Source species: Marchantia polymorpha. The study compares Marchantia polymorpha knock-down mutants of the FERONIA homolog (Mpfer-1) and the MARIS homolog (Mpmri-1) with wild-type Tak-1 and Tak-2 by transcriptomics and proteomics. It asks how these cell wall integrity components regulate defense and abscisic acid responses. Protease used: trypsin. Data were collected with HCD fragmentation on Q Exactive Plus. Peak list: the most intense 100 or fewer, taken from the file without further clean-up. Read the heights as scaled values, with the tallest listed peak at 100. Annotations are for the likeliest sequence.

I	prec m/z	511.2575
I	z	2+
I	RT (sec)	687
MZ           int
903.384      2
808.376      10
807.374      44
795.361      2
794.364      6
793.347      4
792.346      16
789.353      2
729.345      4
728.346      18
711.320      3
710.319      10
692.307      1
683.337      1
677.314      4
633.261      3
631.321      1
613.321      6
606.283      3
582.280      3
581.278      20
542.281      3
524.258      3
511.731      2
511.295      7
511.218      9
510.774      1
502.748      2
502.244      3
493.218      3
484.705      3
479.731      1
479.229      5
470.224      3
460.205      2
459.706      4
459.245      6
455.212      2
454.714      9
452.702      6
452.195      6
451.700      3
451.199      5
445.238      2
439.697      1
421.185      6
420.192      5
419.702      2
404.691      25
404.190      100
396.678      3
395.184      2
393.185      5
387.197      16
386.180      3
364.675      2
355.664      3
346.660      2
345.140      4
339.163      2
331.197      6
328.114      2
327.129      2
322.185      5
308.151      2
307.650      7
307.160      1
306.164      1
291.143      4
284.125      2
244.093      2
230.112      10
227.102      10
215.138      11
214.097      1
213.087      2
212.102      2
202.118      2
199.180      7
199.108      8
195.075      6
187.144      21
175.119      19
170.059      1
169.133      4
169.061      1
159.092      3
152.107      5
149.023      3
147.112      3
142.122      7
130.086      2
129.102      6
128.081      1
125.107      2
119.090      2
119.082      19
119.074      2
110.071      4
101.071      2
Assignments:
110.071	imm H
175.119	y1
187.144	a2
199.108	internal TP
213.087	internal PD
215.138	b2
227.102	internal PE
284.125	internal PEG
291.143	y5^2+
346.660	y6-18^2+
355.664	y6^2+
387.197	y3
395.184	y7-18^2+
404.190	y7^2+
404.691	y7^2+ 13C
421.185	internal PEGH
454.714	y8^2+
455.212	y8^2+ 13C
524.258	y4
581.278	y5
582.280	y5 13C
633.261	internal PEGHPD
692.307	y6-18
710.319	y6
711.320	y6 13C
807.374	y7
808.376	y7 13C
Possible peptides:
#1 LTPEGHPDR (99%)
Modifications: none
Formula: C43H68N14O15
Error: +1.6 ppm
Share of listed intensity explained: 54%
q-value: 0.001
Probably mixed in: TQDAM(ox)HFR (2+, m/z 511.23): b2 230.112, y2 322.185, b3 345.140, y3 459.245, y4 606.283, y5 677.314, y6 792.346